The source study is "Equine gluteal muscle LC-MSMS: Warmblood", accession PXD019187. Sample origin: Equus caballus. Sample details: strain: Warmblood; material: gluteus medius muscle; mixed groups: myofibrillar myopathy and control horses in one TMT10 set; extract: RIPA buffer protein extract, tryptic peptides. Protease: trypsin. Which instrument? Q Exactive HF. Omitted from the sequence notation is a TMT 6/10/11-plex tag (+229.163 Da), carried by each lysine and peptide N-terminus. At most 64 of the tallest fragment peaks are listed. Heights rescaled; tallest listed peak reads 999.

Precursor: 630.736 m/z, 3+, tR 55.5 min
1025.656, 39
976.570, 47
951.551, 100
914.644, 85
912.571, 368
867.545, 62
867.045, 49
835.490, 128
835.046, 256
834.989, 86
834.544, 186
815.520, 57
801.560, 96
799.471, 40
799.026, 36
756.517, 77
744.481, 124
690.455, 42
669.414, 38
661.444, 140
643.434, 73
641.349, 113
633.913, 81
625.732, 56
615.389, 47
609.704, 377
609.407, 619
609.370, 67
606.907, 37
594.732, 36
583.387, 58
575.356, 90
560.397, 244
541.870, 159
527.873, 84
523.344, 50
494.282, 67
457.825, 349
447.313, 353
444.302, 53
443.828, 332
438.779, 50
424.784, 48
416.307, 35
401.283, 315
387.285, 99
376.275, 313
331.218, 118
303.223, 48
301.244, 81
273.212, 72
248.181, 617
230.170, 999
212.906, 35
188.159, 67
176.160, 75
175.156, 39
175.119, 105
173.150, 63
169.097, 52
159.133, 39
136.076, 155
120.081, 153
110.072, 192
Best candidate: TLKIPAM(+15.99)TIAK
Est. probability: 99%
Mods: oxidation on M7
Explained intensity: 51%
Bonds covered: 9 of 10
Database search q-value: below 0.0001
Neutral mass: 1889.186 Da
Annotation:
ion	m/z
y(1)	376.28
y(2)	447.31
y(3)	560.40
y(4)	661.44
y(7)	976.57
b(1)	331.22
b(2)	444.30
b(3)	801.56
b(3) 2+	401.28
b(4)	914.64
b(4) 2+	457.83
b(6) 2+	541.87
b(7) 2+	615.39
y(4)-H2O	643.43
y(5)-CH4SO	744.48
y(6)-CH4SO	815.52
y(7)-CH4SO	912.57
y(8)-CH4SO	1025.66
a(1)	303.22
a(2)	416.31
p-CH4SO 3+	609.41
cleaved tag	230.17